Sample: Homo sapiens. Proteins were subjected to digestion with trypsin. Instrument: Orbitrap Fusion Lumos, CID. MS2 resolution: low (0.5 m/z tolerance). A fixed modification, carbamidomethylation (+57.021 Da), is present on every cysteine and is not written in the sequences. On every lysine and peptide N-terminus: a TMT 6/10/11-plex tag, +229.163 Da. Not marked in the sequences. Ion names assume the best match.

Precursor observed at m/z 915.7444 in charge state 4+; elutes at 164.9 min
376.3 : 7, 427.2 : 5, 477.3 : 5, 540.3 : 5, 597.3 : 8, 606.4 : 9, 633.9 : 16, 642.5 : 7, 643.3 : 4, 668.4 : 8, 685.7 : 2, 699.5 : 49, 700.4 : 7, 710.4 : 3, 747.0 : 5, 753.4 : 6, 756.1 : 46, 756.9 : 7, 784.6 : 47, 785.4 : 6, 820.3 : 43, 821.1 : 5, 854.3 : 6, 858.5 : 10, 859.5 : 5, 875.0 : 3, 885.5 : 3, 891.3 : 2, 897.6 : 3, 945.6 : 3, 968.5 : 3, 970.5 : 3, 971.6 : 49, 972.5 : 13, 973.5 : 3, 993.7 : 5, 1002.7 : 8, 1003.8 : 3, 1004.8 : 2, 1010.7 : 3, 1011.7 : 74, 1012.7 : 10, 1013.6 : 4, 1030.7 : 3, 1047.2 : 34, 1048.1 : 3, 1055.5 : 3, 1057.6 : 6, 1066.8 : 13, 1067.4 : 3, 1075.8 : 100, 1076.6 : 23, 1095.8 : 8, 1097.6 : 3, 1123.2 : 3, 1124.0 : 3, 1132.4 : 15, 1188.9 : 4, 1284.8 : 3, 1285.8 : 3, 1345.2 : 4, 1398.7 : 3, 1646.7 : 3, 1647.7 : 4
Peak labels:
ion	m/z
y18^2	1075.8
y16^2	1011.7
b7	971.6
b11^2	699.5
b13^2	784.6
b12^2	756.1
y17^2	1047.2
y19^2	1132.4
y18-H2O^2	1066.8
b7+i	972.5
b6	858.5
y3	606.4
y16-H2O^2	1002.7
y1	376.3
y4	753.4
y2	477.3
y23^2	1345.2
y19-H2O^2	1123.2
b17^2	968.5
b10	1284.8
b10+i	1285.8
Best match: VTDLAELPSEILGAPEAADTDLEILTFETK
ID confidence: 0.90
Theoretical neutral mass: 3658.9487 Da; Error: -0.0 ppm; Share of listed intensity explained: 66%; Source protein: Isoform 5 of Probable E3 ubiquitin-protein ligase HECTD4 (HECTD4, Q9Y4D8-5); Protein's organism: Homo sapiens